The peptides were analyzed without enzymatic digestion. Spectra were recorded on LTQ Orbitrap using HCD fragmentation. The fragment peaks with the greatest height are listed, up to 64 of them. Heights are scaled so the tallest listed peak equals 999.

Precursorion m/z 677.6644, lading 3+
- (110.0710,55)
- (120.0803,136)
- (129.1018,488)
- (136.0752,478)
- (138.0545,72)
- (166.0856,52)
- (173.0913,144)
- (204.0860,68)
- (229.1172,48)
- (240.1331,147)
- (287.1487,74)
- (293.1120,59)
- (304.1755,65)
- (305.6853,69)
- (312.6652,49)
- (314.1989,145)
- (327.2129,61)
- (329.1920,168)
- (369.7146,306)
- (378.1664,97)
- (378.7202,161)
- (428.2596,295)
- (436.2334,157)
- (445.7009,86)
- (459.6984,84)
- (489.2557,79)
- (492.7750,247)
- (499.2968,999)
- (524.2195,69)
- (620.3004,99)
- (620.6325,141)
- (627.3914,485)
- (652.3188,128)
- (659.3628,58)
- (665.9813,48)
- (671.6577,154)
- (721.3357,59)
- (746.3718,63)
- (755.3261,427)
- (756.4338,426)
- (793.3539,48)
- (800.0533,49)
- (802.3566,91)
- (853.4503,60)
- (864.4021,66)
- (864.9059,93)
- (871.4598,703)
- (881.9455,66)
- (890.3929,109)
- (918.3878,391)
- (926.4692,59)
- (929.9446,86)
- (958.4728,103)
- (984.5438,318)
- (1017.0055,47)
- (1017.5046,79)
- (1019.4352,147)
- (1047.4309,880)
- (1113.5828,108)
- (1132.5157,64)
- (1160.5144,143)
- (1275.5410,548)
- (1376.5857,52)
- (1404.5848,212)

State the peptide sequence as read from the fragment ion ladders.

The precursor sits at m/z 677.6644 with charge 3+, so the neutral mass is 2029.971 Da.

With water plus a proton (19.018) as the starting point, the y ladder from the C-terminus reads:
y2 173.0913: +154.0735 = a gap that could be G + P
y3 329.1920: +156.1007 = R
y4 428.2596: +99.0676 = V
y5 499.2968: +71.0372 = A
y6 627.3914: +128.0946 = K
y7 756.4338: +129.0424 = E
y8 871.4598: +115.0260 = D
y9 984.5438: +113.0840 = L/I
y10 1113.5828: +129.0390 = E
Last y ion to whole peptide (MH+): 917.40 = a gap that this step does not resolve

The b series goes from the N-terminus, and its starting value is a proton (1.007):
b2 304.1755: +303.1682 = a gap that could be F + R
b4 489.2557: +185.0802 = a gap that could be A + N, or G + Q
b5 652.3188: +163.0631 = Y
b6 755.3261: +103.0073 = C
b7 918.3878: +163.0617 = Y
b8 1047.4309: +129.0431 = E
b9 1160.5144: +113.0835 = L/I
b10 1275.5410: +115.0266 = D
b11 1404.5848: +129.0438 = E

Combined: [303.1682 Da][185.0802 Da]YCYELDEKAVR[154.0735 Da]. These steps give only the mass of each gap. L = Leu or Ile.

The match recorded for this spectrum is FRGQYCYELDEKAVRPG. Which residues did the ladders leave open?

FR accounts for the 303.1682 gap (calc. 303.170).
GQ accounts for the 185.0802 gap (calc. 185.080).
PG accounts for the 154.0735 gap (calc. 154.074).
Whole peptide: calculated 2029.968 Da, measured 2029.971.

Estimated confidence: confident
Peak assignments: 173.0913 (y2) | 329.1920 (y3) | 428.2596 (y4) | 499.2968 (y5) | 627.3914 (y6) | 314.1989 (y6++) | 756.4338 (y7) | 378.7202 (y7++) | 871.4598 (y8) | 436.2334 (y8++) | 984.5438 (y9) | 492.7750 (y9++) | 1113.5828 (y10) | 864.4021 (y15++) | 304.1755 (b2) | 489.2557 (b4) | 652.3188 (b5) | 755.3261 (b6) | 378.1664 (b6++) | 918.3878 (b7) | 459.6984 (b7++) | 1047.4309 (b8) | 524.2195 (b8++) | 1160.5144 (b9) | 1275.5410 (b10) | 1404.5848 (b11) | 802.3566 (b13++) | 929.9446 (b15++) | 305.6853 (y6-NH3++) | 369.7146 (y7-H2O++) | 853.4503 (y8-H2O) | 287.1487 (b2-NH3) | 793.3539 (b13-H2O++) | 890.3929 (a7) | 1019.4352 (a8) | 1132.5157 (a9) | 1376.5857 (a11) | 671.6577 (p-H2O+++) | 229.1172 (internal LD) | 293.1120 (internal YE) | 327.2129 (internal AVR) | 120.0803 (F immonium) | 136.0752 (Y immonium) | 864.9059 (y15++ isotope)